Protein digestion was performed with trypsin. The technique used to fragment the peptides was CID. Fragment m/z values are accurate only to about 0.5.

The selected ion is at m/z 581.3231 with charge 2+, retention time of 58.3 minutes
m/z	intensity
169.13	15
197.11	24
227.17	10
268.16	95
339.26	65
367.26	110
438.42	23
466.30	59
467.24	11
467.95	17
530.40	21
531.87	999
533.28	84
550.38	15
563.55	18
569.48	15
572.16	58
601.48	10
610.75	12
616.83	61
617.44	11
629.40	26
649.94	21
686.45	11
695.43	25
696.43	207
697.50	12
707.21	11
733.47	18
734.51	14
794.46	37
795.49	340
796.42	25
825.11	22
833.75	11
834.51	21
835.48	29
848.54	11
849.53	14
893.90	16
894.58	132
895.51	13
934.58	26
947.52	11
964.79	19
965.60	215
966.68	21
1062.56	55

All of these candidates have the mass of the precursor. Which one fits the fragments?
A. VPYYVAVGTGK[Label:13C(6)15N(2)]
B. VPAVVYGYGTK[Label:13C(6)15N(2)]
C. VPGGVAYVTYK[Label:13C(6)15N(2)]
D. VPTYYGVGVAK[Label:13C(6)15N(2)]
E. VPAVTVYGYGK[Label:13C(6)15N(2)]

B, which is VPAVVYGYGTK[Label:13C(6)15N(2)].

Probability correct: 99%
Fragment annotation: 197.11 -> b2; 268.16 -> b3; 339.26 -> a4; 367.26 -> b4; 438.42 -> a5; 466.30 -> b5; 467.24 -> b5 iso1; 531.87 -> y10++; 533.28 -> y5; 629.40 -> b6; 686.45 -> b7; 696.43 -> y6; 697.50 -> y6 iso1; 795.49 -> y7; 796.42 -> y7 iso1; 894.58 -> y8; 895.51 -> y8 iso1; 965.60 -> y9; 966.68 -> y9 iso1; 1062.56 -> y10